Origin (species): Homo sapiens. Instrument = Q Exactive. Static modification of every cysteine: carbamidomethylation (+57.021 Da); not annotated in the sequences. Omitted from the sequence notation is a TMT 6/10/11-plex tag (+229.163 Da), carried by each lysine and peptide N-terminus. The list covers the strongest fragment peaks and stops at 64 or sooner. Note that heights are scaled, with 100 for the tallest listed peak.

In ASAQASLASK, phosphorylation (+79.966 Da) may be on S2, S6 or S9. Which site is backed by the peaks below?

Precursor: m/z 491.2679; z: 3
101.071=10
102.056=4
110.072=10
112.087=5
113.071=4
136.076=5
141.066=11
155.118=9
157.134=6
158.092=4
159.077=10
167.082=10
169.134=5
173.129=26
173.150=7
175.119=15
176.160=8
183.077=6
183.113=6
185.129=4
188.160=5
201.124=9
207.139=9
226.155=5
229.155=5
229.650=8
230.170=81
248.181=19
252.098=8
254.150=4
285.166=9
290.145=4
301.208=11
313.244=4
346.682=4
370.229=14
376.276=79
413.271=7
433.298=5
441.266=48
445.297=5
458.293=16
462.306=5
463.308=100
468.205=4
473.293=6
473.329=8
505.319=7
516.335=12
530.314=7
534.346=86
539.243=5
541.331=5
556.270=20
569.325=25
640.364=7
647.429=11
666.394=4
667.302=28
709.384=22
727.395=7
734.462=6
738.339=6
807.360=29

The modification lies on S2, hence AS[Phospho]AQASLASK. S2 accounts for b4 at 667.302, y5 at 734.462 and b5 at 738.339, which S6 cannot do. Agreement with y2 at 463.308, y3 at 534.346 and b4 at 667.302 is found for S2 but not for S9.

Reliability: 99%
Annotation: 376.276 y1, 463.308 y2, 534.346 y3, 647.429 y4, 734.462 y5, 301.208 b1, 468.205 b2, 539.243 b3, 667.302 b4, 738.339 b5, 445.297 y2-H2O, 516.335 y3-H2O, 370.229 b2-H3PO4, 441.266 b3-H3PO4, 569.325 b4-H3PO4, 640.364 b5-H3PO4, 727.395 b6-H3PO4, 807.360 b6-H2O, 141.066 internal AS-H2O, 157.134 internal LA-CO, 159.077 internal AS, 173.129 internal SL-CO, 183.113 internal SL-H2O, 185.129 internal LA, 201.124 internal SL, 101.071 immonium Q, 230.170 whole tag